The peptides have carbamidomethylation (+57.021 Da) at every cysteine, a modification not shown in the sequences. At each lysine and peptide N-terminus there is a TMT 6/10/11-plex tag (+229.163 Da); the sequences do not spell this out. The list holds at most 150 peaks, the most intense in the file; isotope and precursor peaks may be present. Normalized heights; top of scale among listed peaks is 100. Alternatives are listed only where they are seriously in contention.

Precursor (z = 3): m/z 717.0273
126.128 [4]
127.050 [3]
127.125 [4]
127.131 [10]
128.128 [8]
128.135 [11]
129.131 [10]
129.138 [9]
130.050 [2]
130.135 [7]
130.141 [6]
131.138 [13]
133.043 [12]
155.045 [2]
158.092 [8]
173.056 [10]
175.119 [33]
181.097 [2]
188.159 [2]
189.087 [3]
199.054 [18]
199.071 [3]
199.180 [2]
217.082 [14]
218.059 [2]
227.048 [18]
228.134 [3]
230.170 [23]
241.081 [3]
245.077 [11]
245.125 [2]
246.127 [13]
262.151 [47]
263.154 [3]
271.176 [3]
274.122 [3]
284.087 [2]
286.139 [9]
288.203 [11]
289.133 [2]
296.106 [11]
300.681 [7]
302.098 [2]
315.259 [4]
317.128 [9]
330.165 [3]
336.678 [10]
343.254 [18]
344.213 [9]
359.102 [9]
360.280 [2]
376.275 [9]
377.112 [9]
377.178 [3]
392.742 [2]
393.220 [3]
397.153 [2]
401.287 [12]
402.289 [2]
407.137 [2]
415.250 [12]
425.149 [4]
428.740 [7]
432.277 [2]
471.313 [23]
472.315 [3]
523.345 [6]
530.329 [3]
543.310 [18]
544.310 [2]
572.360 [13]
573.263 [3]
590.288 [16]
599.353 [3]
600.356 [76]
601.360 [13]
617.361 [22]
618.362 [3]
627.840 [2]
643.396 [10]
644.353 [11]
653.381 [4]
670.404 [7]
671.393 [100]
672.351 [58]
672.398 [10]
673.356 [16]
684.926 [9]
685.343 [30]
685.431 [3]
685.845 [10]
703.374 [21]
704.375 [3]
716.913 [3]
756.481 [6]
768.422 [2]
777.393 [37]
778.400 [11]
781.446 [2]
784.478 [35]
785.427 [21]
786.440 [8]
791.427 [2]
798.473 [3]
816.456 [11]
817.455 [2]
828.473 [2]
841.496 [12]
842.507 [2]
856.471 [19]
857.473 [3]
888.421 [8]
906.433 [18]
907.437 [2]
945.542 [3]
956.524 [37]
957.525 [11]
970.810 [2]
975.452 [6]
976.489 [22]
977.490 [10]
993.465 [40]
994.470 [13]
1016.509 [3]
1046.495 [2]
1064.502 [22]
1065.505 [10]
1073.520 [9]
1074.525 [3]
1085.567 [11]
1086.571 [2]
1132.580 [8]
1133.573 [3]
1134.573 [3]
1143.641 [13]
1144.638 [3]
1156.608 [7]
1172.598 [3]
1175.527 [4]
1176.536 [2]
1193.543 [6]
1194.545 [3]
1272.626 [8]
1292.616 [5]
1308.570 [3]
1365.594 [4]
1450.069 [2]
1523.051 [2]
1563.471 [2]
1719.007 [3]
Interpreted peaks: y1 +R = 175.119, y2 +L = 288.203, y3 +L = 401.287, y4 +E = 530.329, y5 +S = 617.361, y6 +C = 777.393, y7 +E = 906.433, y8 +S = 993.465, y9 +A = 1064.502, y10 +E = 1193.543, y11 +D = 1308.570, y12 +G = 1365.594, b1 +L = 343.254, b2 +Q = 471.313, b3 +E = 600.356, b4 +A = 671.393, b5 +L = 784.478, b6 +G = 841.496, b7 +D = 956.524, b8 +E = 1085.567, b9 +A = 1156.608, y1-NH3 = 158.092, y2-NH3 = 271.176, y5-H2O = 599.353, y7-H2O = 888.421, y8-H2O = 975.452, y9-H2O = 1046.495, y10-H2O = 1175.527, b4-H2O = 653.381, a1 = 315.259, a3 = 572.360, a4 = 643.396, a5 = 756.481, internal GD = 173.056, internal SE-CO = 189.087, internal SE-H2O = 199.071, internal SE = 217.082, internal DE = 245.077, internal GDE-H2O = 284.087, internal LGD = 286.139, internal GDE = 302.098, internal SEL = 330.165, internal SEC-H2O = 359.102, internal SEC = 377.112, Imm-C(cam) = 133.043, tag ion = 230.170, reporter ion = 126.128, reporter ion = 127.125, reporter ion = 127.131, reporter ion = 128.128, reporter ion = 128.135, reporter ion = 129.131, reporter ion = 129.138, reporter ion = 130.135, reporter ion = 130.141, reporter ion = 131.138, y3 M+1 = 402.289, b2 M+1 = 472.315, b3 M+1 = 601.360, y5 M+1 = 618.362, b4 M+1 = 672.398, y6 M+1 = 778.400, b6 M+1 = 842.507, y7 M+1 = 907.437, b7 M+1 = 957.525, y8 M+1 = 994.470, y9 M+1 = 1065.505, b8 M+1 = 1086.571, y10-H2O M+1 = 1176.536, y10 M+1 = 1194.545
Possible peptides: {"LQEALGDEASECSELLR": "99%"}
Modified residues: only the fixed ones; Molecular formula: C86[13C]4H150N23[15N]O34S; Theoretical neutral mass: 2148.0572 Da; Explained intensity: 58%; Backbone bonds with an ion: 16 of 16; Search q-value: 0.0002; Observed mass: 2148.060 Da; Order taken from the database: none

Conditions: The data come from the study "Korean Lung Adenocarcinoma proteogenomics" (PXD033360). The sample was prepared from Homo sapiens. Sample details: material: lung tissue; clinical group: never-smoker lung adenocarcinoma without EGFR or ALK alteration; extract: tryptic peptides, high-pH reversed-phase fraction, global proteome; fraction: 16. Digestion: trypsin. MS/MS on Q Exactive, fragmentation by HCD.